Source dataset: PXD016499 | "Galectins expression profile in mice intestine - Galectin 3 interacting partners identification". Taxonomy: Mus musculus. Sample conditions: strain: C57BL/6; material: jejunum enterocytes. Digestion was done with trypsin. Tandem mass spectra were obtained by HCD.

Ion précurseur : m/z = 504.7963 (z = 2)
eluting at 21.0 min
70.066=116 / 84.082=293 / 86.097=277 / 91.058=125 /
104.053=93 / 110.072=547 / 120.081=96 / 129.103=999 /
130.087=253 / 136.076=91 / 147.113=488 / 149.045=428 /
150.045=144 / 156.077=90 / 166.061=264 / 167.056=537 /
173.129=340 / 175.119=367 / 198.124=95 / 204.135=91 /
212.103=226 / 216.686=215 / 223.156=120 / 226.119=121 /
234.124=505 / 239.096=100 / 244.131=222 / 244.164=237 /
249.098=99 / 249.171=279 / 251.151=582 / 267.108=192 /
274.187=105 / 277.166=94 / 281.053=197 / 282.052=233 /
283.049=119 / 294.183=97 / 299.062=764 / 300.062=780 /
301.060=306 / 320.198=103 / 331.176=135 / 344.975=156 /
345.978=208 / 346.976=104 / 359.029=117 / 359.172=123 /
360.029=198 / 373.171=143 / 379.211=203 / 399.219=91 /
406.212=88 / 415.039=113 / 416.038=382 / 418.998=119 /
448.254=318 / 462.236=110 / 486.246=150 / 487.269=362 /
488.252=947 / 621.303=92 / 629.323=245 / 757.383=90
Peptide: no peptide assigned